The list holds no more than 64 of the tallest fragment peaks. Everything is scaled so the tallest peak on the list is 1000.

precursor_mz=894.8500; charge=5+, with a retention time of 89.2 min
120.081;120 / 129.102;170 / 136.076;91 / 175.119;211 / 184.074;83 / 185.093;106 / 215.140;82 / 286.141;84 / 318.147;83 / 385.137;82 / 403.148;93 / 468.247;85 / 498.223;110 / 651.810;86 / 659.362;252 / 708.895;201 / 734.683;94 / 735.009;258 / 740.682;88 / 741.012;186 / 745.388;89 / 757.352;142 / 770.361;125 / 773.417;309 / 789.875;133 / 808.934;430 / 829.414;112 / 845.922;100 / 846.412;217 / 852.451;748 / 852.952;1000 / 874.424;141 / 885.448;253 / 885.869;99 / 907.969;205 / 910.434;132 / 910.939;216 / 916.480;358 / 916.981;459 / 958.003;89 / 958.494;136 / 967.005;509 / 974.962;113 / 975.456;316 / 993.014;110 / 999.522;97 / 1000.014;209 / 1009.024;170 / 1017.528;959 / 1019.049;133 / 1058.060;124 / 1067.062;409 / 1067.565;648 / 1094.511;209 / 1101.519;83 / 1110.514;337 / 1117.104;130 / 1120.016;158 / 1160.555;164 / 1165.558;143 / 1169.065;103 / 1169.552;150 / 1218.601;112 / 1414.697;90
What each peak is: 175.119 is y1 +R | 659.362 is y12²⁺ | 708.895 is y13²⁺ +V | 773.417 is y14²⁺ +E | 808.934 is y15²⁺ +A | 852.451 is y16²⁺ +S | 916.480 is y17²⁺ +Q | 967.005 is y18²⁺ +T | 1017.528 is y19²⁺ +T | 1067.062 is y20²⁺ +V | 757.352 is b6 | 885.448 is b7 +K | 845.922 is b13²⁺ | 910.434 is b14²⁺ +E | 974.962 is b15²⁺ +E | 1169.065 is b19²⁺ | 1218.601 is b20²⁺ +V | 846.412 is b21³⁺ +T | 907.969 is y17-NH3²⁺ | 958.003 is y18-H2O²⁺ | 958.494 is y18-NH3²⁺ | 1009.024 is y19-NH3²⁺ | 1058.060 is y20-H2O²⁺ | 1110.514 is b18-H2O²⁺ | 215.140 is int. TL | 286.141 is int. EVG | 136.076 is immonium Y | 852.952 is y16²⁺ M+1 | 910.939 is b14²⁺ M+1 | 916.981 is y17²⁺ M+1 | 975.456 is b15²⁺ M+1 | 1067.565 is y20²⁺ M+1
Top candidate: NREELDKYWSQQIEESTTVVTTQSAEVGAAETTLTELRR isolated at M+1 (more likely than not, 80%) or NREELDKYWSQ(+0.98)QIEESTTVVTTQSAEVGAAETTLTELRR (less likely, 5%)
Protein match: Keratin, type I cytoskeletal 18 (KRT18, P05783) | Protein positions: 263-301 | Protein's organism: Homo sapiens

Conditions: The sample was sourced from Homo sapiens. The sample: clinical group: histologically normal; time: fetal; material: liver; extract: basic reversed-phase peptide fractionation; method: basic reversed-phase fractionation, LTQ Orbitrap Elite; fraction: 11. The proteins were cleaved with trypsin. The experiment used HCD for fragmentation.